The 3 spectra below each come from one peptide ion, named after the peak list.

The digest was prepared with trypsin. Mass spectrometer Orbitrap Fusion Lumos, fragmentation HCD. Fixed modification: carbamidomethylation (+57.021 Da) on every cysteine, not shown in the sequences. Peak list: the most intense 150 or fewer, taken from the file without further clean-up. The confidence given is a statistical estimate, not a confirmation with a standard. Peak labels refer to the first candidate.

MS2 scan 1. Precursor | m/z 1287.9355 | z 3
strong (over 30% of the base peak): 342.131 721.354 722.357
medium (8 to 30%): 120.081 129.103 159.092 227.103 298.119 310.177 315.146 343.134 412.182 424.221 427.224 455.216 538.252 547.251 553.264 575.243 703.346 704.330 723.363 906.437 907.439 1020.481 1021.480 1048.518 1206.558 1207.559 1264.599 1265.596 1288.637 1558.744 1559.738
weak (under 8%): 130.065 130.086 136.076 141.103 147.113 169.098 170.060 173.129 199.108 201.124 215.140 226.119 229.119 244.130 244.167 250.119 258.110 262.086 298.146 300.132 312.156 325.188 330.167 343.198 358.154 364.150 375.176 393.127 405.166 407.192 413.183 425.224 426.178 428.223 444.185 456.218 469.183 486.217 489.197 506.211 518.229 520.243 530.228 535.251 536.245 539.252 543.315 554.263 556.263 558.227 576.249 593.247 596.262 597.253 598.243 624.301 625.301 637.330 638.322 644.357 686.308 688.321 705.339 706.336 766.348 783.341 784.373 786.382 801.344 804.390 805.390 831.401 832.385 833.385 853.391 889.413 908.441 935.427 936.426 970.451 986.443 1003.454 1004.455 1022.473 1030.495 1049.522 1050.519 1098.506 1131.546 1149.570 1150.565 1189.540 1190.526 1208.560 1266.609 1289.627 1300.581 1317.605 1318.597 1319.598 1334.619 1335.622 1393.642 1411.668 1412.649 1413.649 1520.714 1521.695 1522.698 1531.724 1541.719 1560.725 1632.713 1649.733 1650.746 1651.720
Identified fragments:
- y1 +K, 147.113
- y2 +Y, 310.177
- y3 +N, 424.221
- y4 +E, 553.264
- y5 +A, 624.301
- y6 +P, 721.354
- y8 +GQ, 906.437
- y9 +N, 1020.481
- y10 +W, 1206.558
- y11 +Q, 1334.619
- y12 +W, 1520.714
- y13 +E, 1649.733
- b2 +DK, 244.130
- b3 +V, 343.198
- b5 +SL, 543.315
- b6 +T, 644.357
- b7 +C, 804.390
- b8 +M, 935.427
- b9 +I, 1048.518
- b10 +T, 1149.570
- b11 +D, 1264.599
- b12 +F, 1411.668
- b13 +F, 1558.744
- y1-H2O, 129.103
- y1-NH3, 130.086
- y3-NH3, 407.192
- y4-H2O, 535.251
- y6-H2O, 703.346
- y6-NH3, 704.330
- y7-H2O, 831.401
- y7-NH3, 832.385
- y8-NH3, 889.413
- y9-NH3, 1003.454
- y10-NH3, 1189.540
- y11-NH3, 1317.605
- y13-NH3, 1632.713
- y27-NH3 2+, 1651.720
- b2-H2O, 226.119
- b2-NH3, 227.103
- b3-H2O, 325.188
- b7-H2O, 786.382
- b10-H2O, 1131.546
- b12-H2O, 1393.642
- b13-NH3, 1541.719
- b23-H2O 2+, 1412.649
- a8, 907.439
- int PA-CO, 141.103
- int PA, 169.098
- int SL-CO, 173.129
- int SL, 201.124
- int LT, 215.140
- int DI, 229.119
- int TC, 262.086
- int NGQ, 300.132
- int ITD-H2O, 312.156
- int WQ, 315.146
- int ITD, 330.167
- int PED, 342.131
- int WNG, 358.154
- int TDF, 364.150
- int TCM, 393.127
- int CMI, 405.166
- int PAEN, 412.182
- int PEDI, 455.216
- int FPED, 489.197
- int LTCM, 506.211
- int PEDIT, 556.263
- Imm-F, 120.081
- Imm-Y, 136.076
- Imm-W, 159.092
- int PED isotope, 343.134
- int PAEN isotope, 413.183
- y3 isotope, 425.224
- int PEDI isotope, 456.218
- y4 isotope, 554.263
- y5 isotope, 625.301
- y6-NH3 isotope, 705.339
- y6-NH3 2nd isotope, 706.336
- y6 isotope, 722.357
- y6 2nd isotope, 723.363
- b7 isotope, 805.390
- y7-NH3 isotope, 833.385
- a8 isotope, 908.441
- b8 isotope, 936.426
- y9-NH3 isotope, 1004.455
- y9 isotope, 1021.480
- b9 isotope, 1049.522
- b9 2nd isotope, 1050.519
- b10 isotope, 1150.565
- y10 isotope, 1207.559
- y10 2nd isotope, 1208.560
- b11 isotope, 1265.596
- b11 2nd isotope, 1266.609
- y11-NH3 isotope, 1318.597
- y11-NH3 2nd isotope, 1319.598
- y11 isotope, 1335.622
- b13 isotope, 1559.738
- y13 isotope, 1650.746
Call: DKVSLTCMITDFFPEDITVEWQWNGQPAENYK (almost certain, 99%)

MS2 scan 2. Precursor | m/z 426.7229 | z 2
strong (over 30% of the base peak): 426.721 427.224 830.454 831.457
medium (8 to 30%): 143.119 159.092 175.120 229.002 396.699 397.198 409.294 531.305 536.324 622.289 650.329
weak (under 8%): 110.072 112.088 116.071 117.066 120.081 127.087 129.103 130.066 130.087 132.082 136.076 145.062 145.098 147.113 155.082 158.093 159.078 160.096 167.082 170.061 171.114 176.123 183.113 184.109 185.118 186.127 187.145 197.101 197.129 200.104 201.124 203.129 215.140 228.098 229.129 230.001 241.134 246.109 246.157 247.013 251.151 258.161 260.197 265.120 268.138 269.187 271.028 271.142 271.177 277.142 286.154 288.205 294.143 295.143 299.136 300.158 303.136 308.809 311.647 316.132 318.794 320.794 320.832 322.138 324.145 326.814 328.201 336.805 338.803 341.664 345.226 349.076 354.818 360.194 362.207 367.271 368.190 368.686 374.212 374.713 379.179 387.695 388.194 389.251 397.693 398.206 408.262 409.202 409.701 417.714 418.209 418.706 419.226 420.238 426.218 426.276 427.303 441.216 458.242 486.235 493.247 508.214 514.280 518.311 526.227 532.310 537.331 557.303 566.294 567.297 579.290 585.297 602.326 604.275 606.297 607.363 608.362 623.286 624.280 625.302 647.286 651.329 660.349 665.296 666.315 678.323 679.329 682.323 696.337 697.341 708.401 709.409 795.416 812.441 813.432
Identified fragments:
- y1 +R, 175.120
- y2 +L, 288.205
- y3 +G, 345.226
- y4 +W, 531.305
- y6 +YT, 795.416
- b3 +GYT, 322.138
- b4 +W, 508.214
- b6 +GL, 678.323
- y1-NH3, 158.093
- y2-NH3, 271.177
- y3-NH3, 328.201
- y4-NH3, 514.280
- a3, 294.143
- a6, 650.329
- precursor-H2O 2+, 417.714
- precursor-NH3 2+, 418.209
- precursor 2+, 426.721
- Imm-R-NH3, 112.088
- Imm-Y, 136.076
- Imm-W, 159.092
- Imm-W isotope, 160.096
- y1 isotope, 176.123
- precursor 2+ isotope, 427.224
- y4 isotope, 532.310
- a6 isotope, 651.329
- b6 isotope, 679.329
Call: GYTWGLR (almost certain, 98%)

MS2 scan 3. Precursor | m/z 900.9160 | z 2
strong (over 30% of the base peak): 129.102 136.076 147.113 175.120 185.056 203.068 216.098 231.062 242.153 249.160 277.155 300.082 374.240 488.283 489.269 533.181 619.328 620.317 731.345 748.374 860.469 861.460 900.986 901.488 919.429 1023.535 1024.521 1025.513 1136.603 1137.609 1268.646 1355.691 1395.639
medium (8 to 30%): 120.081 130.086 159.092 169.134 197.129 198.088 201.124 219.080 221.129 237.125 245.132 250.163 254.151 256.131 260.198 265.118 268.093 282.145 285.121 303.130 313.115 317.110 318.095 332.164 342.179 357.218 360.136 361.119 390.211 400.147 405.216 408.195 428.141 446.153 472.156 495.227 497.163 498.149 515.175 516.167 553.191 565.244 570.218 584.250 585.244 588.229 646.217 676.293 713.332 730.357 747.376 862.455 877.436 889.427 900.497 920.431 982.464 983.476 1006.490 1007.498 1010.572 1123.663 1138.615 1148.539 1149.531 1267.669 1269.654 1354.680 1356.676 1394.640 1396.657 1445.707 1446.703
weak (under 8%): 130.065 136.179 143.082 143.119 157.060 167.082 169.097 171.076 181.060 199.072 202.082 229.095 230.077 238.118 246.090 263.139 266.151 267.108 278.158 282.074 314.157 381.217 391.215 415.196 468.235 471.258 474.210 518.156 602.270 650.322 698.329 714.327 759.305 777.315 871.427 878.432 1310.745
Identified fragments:
- y1 +K, 147.113
- y2 +L, 260.198
- y3 +N, 374.240
- y4 +N, 488.283
- y5 +M, 619.328
- y6 +Q, 747.376
- y7 +L, 860.469
- y8 +Y, 1023.535
- y9 +L, 1136.603
- y10 +M, 1267.669
- y11 +S, 1354.680
- b2 +DD, 231.062
- b3 +S, 318.095
- b4 +Q, 446.153
- b5 +S, 533.181
- b7 +ML, 777.315
- y1-H2O, 129.102
- y1-NH3, 130.086
- y3-NH3, 357.218
- y4-NH3, 471.258
- y6-NH3, 730.357
- y8-NH3, 1006.490
- b3-H2O, 300.082
- b4-H2O, 428.141
- b5-H2O, 515.175
- b5-NH3, 516.167
- b6-H2O, 646.217
- b7-H2O, 759.305
- a2, 203.068
- int SQS-H2O, 285.121
- int SQS, 303.130
- int SML-H2O, 314.157
- int SML, 332.164
- int NNL, 342.179
- int MNN, 360.136
- int YLQ, 405.216
- int MLY, 408.195
- int SMLY, 495.227
- Imm-Y, 136.076
- y6 isotope, 748.374
- y8-NH3 isotope, 1007.498
- y9 isotope, 1137.609
- y9 2nd isotope, 1138.615
- y11 isotope, 1355.691
Call: DDSQSMLYLQMNNLK via the M+1 peak (highly likely, 90%)